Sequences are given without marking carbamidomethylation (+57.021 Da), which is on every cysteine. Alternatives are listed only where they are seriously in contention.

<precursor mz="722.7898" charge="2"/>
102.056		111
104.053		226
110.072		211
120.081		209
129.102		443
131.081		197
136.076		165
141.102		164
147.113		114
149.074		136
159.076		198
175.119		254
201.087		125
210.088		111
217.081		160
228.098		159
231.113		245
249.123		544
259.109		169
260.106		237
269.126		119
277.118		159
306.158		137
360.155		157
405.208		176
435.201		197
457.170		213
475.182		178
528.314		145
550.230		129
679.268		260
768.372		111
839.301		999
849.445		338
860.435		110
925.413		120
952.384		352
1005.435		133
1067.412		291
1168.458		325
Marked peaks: y1 +R (175.12) | y2 +M (306.16) | y3 +E (435.20) | y4 +D (550.23) | y5 +E (679.27) | y6 +C (839.30) | y7 +I (952.38) | y8 +D (1067.41) | y9 +T (1168.46) | b2 +EF (277.12) | b2-H2O (259.11) | b3-H2O (360.16) | b4-H2O (475.18) | a1 (102.06) | a2 (249.12) | int TD (217.08) | imm(M) (104.05) | imm(F) (120.08)
Top candidate: EFTDICEDEMR
Match probability: 99%
Close rivals: none
PTMs: only the fixed ones
Theoretical neutral mass: 1443.5646 Da
Error: +0.3 ppm
Explained intensity: 55%
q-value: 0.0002
Precursor neutral mass: 1443.565 Da
Residues the ladder does not order: E1-F2

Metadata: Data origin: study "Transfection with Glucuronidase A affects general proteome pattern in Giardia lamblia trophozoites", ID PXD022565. The sample was sourced from Giardia duodenalis assemblage B. Recorded for this sample: strain: WBC6; material: trophozoites; genotype: wild type (untransfected); medium: modified TYI-S-33. The proteins were cleaved with trypsin. Instrument: Q Exactive HF; fragmentation: HCD.